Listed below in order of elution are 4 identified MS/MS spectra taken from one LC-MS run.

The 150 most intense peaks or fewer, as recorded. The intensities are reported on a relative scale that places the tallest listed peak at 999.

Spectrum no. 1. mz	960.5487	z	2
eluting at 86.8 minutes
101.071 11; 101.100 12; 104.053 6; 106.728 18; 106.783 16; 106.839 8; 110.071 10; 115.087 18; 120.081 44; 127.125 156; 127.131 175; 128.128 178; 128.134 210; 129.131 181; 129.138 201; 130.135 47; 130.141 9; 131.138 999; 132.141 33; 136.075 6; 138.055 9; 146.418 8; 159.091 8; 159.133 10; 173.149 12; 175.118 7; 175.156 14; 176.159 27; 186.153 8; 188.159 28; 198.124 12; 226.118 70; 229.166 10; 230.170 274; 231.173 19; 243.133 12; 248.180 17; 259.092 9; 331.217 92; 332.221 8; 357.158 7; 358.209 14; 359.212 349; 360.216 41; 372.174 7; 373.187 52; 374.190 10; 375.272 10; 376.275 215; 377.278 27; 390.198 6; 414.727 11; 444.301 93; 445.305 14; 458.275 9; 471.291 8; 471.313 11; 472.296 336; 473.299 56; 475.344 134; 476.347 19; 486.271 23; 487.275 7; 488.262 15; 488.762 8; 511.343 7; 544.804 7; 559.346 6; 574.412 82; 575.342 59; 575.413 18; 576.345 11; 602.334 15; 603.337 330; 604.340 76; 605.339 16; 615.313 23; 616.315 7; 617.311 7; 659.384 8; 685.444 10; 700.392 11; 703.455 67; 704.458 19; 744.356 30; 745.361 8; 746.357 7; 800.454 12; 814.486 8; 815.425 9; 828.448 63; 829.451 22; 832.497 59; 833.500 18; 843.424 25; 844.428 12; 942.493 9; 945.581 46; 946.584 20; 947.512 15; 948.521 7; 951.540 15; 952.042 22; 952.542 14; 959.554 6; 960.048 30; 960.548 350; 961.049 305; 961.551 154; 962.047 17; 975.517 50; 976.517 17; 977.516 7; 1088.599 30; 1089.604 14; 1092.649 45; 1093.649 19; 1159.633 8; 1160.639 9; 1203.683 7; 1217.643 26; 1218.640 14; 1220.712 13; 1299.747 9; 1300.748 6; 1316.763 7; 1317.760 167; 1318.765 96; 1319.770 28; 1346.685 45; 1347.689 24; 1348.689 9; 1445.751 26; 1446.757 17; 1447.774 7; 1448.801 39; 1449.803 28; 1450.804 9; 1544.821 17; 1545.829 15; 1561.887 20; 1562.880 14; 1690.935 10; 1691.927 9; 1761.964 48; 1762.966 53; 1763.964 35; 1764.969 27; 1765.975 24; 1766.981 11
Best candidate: [+229.1629]-EIMPQFLEEVVK[+229.1629] 99%
Matched peaks:
376.275,y1
475.344,y2
574.412,y3
703.455,y4
832.497,y5
945.581,y6
1092.649,y7
1220.712,y8
1317.760,y9
659.384,y9++
1448.801,y10
1561.887,y11
359.212,b1
472.296,b2
603.337,b3
700.392,b4
828.448,b5
975.517,b6
1088.599,b7
1217.643,b8
1346.685,b9
1445.751,b10
1544.821,b11
685.444,y4-H2O
814.486,y5-H2O
1203.683,y8-NH3
1299.747,y9-H2O
331.217,a1
444.301,a2
575.342,a3
800.454,a5
951.540,p-H2O++
952.042,p-NH3++
960.548,p++
198.124,internal PQ-CO
226.118,internal PQ
243.133,internal LE
259.092,internal EE
357.158,internal MPQ
372.174,internal LEE
373.187,internal PQF
486.271,internal PQFL
615.313,internal PQFLE
744.356,internal PQFLEE
101.071,imm. Q
104.053,imm. M
120.081,imm. F
230.170,whole tag
127.125,reporter
127.131,reporter
128.128,reporter
128.134,reporter
129.131,reporter
129.138,reporter
130.135,reporter
130.141,reporter
131.138,reporter
132.141,reporter iso1
231.173,whole tag iso1
332.221,a1 iso1
360.216,b1 iso1
374.190,internal PQF iso1
377.278,y1 iso1
445.305,a2 iso1
473.299,b2 iso1
476.347,y2 iso1
487.275,internal PQFL iso1
575.413,y3 iso1
576.345,a3 iso1
604.340,b3 iso1
605.339,b3 iso2
616.315,internal PQFLE iso1
704.458,y4 iso1
745.361,internal PQFLEE iso1
829.451,b5 iso1
833.500,y5 iso1
946.584,y6 iso1
952.542,p-NH3++ iso1
961.049,p++ iso1
961.551,p++ iso2
962.047,p++ iso3
976.517,b6 iso1
977.516,b6 iso2
1089.604,b7 iso1
1093.649,y7 iso1
1218.640,b8 iso1
1300.748,y9-H2O iso1
1318.765,y9 iso1
1319.770,y9 iso2
1347.689,b9 iso1
1348.689,b9 iso2
1446.757,b10 iso1
1449.803,y10 iso1
1450.804,y10 iso2
1545.829,b11 iso1
1562.880,y11 iso1

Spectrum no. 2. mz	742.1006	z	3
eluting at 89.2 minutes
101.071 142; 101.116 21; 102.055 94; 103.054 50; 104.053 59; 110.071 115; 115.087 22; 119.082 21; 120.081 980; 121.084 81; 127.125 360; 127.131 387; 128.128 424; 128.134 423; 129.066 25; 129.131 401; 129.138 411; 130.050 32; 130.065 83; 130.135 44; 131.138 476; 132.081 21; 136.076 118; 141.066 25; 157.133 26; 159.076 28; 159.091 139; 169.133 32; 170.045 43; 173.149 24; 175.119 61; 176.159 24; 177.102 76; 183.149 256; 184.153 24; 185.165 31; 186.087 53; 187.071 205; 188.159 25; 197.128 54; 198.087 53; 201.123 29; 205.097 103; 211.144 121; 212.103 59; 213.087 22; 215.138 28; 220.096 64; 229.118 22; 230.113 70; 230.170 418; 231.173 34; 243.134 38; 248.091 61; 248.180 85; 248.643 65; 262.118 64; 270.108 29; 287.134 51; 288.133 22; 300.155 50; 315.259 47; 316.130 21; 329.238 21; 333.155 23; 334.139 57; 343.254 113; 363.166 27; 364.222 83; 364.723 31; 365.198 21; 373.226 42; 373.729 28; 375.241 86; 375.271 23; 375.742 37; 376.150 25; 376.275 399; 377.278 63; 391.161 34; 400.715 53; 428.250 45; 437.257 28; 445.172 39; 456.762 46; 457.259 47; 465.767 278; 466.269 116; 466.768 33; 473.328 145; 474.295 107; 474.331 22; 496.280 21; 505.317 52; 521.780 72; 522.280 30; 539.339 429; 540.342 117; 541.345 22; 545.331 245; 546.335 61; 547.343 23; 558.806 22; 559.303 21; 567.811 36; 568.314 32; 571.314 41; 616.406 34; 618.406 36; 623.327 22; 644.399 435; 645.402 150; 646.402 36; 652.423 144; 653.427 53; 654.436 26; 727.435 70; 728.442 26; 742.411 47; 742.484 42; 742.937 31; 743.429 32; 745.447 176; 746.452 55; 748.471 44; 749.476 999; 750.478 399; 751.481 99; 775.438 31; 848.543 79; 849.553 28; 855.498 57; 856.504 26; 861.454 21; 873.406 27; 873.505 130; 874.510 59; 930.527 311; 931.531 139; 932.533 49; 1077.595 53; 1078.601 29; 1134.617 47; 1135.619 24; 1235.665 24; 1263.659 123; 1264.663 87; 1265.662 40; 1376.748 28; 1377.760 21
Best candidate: [+229.1629]-IMAVTQGFGELVPLYK[+229.1629] 99%
Matched peaks:
376.275,y1
539.339,y2
652.423,y3
749.476,y4
375.241,y4++
848.543,y5
343.254,b1
474.295,b2
545.331,b3
644.399,b4
745.447,b5
873.505,b6
930.527,b7
1077.595,b8
1134.617,b9
1263.659,b10
1376.748,b11
727.435,b5-H2O
855.498,b6-H2O
315.259,a1
616.406,a4
1235.665,a10
159.076,internal GE-CO
169.133,internal VP-CO
177.102,internal GF-CO
183.149,internal PL-CO
186.087,internal QG
187.071,internal GE
197.128,internal VP
201.123,internal VT
205.097,internal GF
211.144,internal PL
212.103,internal TQ-H2O
215.138,internal EL-CO
230.113,internal TQ
243.134,internal EL
262.118,internal GFG
287.134,internal TQG
300.155,internal GEL
316.130,internal FGE-H2O
333.155,internal QGF
334.139,internal FGE
391.161,internal GFGE
101.071,imm. Q
102.055,imm. E
104.053,imm. M
120.081,imm. F
136.076,imm. Y
230.170,whole tag
127.125,reporter
127.131,reporter
128.128,reporter
128.134,reporter
129.131,reporter
129.138,reporter
130.135,reporter
131.138,reporter
121.084,imm. F iso1
184.153,internal PL-CO iso1
231.173,whole tag iso1
375.742,y4++ iso1
377.278,y1 iso1
540.342,y2 iso1
541.345,y2 iso2
546.335,b3 iso1
547.343,b3 iso2
645.402,b4 iso1
646.402,b4 iso2
653.427,y3 iso1
654.436,y3 iso2
728.442,b5-H2O iso1
746.452,b5 iso1
750.478,y4 iso1
751.481,y4 iso2
849.553,y5 iso1
856.504,b6-H2O iso1
874.510,b6 iso1
931.531,b7 iso1
932.533,b7 iso2
1078.601,b8 iso1
1135.619,b9 iso1
1264.663,b10 iso1
1265.662,b10 iso2
1377.760,b11 iso1

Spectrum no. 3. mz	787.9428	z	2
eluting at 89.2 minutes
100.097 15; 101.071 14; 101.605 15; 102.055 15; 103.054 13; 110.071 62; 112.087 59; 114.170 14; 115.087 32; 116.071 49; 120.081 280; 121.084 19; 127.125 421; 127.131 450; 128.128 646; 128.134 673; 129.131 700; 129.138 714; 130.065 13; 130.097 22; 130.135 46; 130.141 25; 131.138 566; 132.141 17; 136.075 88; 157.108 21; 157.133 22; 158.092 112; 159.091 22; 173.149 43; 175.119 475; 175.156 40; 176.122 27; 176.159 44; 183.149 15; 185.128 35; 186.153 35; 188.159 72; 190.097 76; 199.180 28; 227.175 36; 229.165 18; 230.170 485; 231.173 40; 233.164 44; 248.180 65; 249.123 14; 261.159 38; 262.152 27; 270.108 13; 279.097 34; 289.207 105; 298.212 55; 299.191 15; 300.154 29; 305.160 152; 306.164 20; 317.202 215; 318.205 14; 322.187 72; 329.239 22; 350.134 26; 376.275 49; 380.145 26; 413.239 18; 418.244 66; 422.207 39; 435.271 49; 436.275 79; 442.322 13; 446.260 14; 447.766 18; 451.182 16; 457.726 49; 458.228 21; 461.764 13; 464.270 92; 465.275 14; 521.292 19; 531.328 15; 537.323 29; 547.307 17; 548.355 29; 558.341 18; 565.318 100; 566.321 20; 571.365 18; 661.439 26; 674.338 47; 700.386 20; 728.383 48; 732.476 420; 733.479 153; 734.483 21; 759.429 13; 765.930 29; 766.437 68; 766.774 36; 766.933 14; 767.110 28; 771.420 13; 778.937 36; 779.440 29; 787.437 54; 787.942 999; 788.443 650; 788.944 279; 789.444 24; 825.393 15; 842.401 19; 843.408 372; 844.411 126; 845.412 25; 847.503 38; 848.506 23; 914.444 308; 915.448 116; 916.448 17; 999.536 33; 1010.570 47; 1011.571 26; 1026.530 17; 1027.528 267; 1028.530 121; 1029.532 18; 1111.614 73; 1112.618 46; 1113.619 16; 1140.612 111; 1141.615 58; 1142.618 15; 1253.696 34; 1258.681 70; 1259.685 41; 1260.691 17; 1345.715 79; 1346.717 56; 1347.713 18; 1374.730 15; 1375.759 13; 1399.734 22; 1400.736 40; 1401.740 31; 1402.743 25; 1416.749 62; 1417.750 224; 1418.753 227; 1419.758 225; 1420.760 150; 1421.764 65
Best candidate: [+229.1629]-SFTYDALLLFR 99%
Matched peaks:
175.119,y1
322.187,y2
435.271,y3
548.355,y4
661.439,y5
732.476,y6
847.503,y7
1010.570,y8
1111.614,y9
1258.681,y10
317.202,b1
464.270,b2
565.318,b3
728.383,b4
843.408,b5
914.444,b6
1027.528,b7
1140.612,b8
1253.696,b9
157.108,y1-H2O
158.092,y1-NH3
305.160,y2-NH3
418.244,y3-NH3
531.328,y4-NH3
446.260,b2-H2O
547.307,b3-H2O
825.393,b5-H2O
289.207,a1
436.275,a2
537.323,a3
700.386,a4
999.536,a7
1112.618,a8
778.937,p-H2O++
787.942,p++
157.133,internal AL-CO
185.128,internal AL
199.180,internal LL-CO
227.175,internal LL
233.164,internal LF-CO
249.123,internal FT
261.159,internal LF
279.097,internal YD
298.212,internal ALL
300.154,internal DAL
350.134,internal YDA
380.145,internal TYD
413.239,internal DALL
451.182,internal TYDA
112.087,imm. R-NH3
120.081,imm. F
136.075,imm. Y
230.170,whole tag
127.125,reporter
127.131,reporter
128.128,reporter
128.134,reporter
129.131,reporter
129.138,reporter
130.135,reporter
130.141,reporter
131.138,reporter
121.084,imm. F iso1
132.141,reporter iso1
176.122,y1 iso1
231.173,whole tag iso1
306.164,y2-NH3 iso1
318.205,b1 iso1
465.275,b2 iso1
566.321,b3 iso1
733.479,y6 iso1
734.483,y6 iso2
779.440,p-H2O++ iso1
788.443,p++ iso1
788.944,p++ iso2
789.444,p++ iso3
844.411,b5 iso1
845.412,b5 iso2
848.506,y7 iso1
915.448,b6 iso1
916.448,b6 iso2
1011.571,y8 iso1
1028.530,b7 iso1
1029.532,b7 iso2
1113.619,a8 iso1
1141.615,b8 iso1
1142.618,b8 iso2
1259.685,y10 iso1
1260.691,y10 iso2

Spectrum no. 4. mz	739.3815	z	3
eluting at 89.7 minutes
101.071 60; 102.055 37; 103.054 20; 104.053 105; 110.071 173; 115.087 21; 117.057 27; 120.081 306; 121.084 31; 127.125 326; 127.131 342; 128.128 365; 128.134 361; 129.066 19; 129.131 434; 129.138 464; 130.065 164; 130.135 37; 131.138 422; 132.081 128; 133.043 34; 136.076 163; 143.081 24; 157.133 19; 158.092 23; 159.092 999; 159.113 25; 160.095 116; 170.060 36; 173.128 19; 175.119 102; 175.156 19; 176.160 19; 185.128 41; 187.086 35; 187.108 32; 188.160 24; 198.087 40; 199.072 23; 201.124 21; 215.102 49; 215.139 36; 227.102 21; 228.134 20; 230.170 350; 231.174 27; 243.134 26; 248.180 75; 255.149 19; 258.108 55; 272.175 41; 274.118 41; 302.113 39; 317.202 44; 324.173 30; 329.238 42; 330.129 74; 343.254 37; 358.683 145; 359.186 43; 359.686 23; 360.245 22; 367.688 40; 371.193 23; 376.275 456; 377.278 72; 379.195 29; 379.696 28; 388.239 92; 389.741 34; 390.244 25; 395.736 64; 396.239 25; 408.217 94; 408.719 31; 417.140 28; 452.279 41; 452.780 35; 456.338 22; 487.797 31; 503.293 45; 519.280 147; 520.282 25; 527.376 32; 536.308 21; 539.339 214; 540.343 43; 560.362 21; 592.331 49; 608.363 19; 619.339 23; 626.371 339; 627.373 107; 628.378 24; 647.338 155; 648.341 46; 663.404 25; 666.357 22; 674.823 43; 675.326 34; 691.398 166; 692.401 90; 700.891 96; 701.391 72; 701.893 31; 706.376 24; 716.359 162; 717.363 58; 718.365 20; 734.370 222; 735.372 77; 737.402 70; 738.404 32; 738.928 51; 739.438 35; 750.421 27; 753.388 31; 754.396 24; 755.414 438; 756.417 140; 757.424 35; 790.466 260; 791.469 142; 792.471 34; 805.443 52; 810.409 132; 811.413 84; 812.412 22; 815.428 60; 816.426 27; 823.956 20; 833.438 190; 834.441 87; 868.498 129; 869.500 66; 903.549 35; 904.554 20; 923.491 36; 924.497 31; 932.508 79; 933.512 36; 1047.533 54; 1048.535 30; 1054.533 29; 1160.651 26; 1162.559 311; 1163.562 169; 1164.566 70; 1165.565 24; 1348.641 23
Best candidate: [+229.1629]-SAMQSVVDDWIESYK[+229.1629] 99%
Matched peaks:
376.275,y1
539.339,y2
626.371,y3
755.414,y4
868.498,y5
317.202,b1
388.239,b2
519.280,b3
647.338,b4
734.370,b5
833.438,b6
932.508,b7
1047.533,b8
1162.559,b9
1348.641,b10
608.363,y3-H2O
737.402,y4-H2O
716.359,b5-H2O
815.428,b6-H2O
360.245,a2
706.376,a5
805.443,a6
159.113,internal SV-CO
187.108,internal SV
215.102,internal VD
215.139,internal IE-CO
243.134,internal IE
274.118,internal DW-CO
302.113,internal DW
330.129,internal VDD
417.140,internal DDW
101.071,imm. Q
102.055,imm. E
104.053,imm. M
136.076,imm. Y
159.092,imm. W
230.170,whole tag
127.125,reporter
127.131,reporter
128.128,reporter
128.134,reporter
129.131,reporter
129.138,reporter
130.135,reporter
131.138,reporter
160.095,imm. W iso1
231.174,whole tag iso1
377.278,y1 iso1
520.282,b3 iso1
540.343,y2 iso1
627.373,y3 iso1
628.378,y3 iso2
648.341,b4 iso1
717.363,b5-H2O iso1
718.365,b5-H2O iso2
735.372,b5 iso1
738.404,y4-H2O iso1
756.417,y4 iso1
757.424,y4 iso2
816.426,b6-H2O iso1
834.441,b6 iso1
869.500,y5 iso1
933.512,b7 iso1
1048.535,b8 iso1
1163.562,b9 iso1
1164.566,b9 iso2
1165.565,b9 iso3

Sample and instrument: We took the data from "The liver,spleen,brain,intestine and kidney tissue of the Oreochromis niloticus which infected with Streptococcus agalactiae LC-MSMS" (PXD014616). Organism(s): Oreochromis niloticus niloticus. Nile tilapia were infected with a virulent Streptococcus agalactiae strain (HN016) or its attenuated passage-derived strain (YM001), alongside uninfected controls, to study how the pathogen causes acute meningitis. Host tissues were analysed by TMT-labelled quantitative proteomics with high-pH peptide fractionation. Sample conditions: fraction: 10. The digesting enzyme was trypsin. How were the spectra acquired? On Q Exactive, using HCD.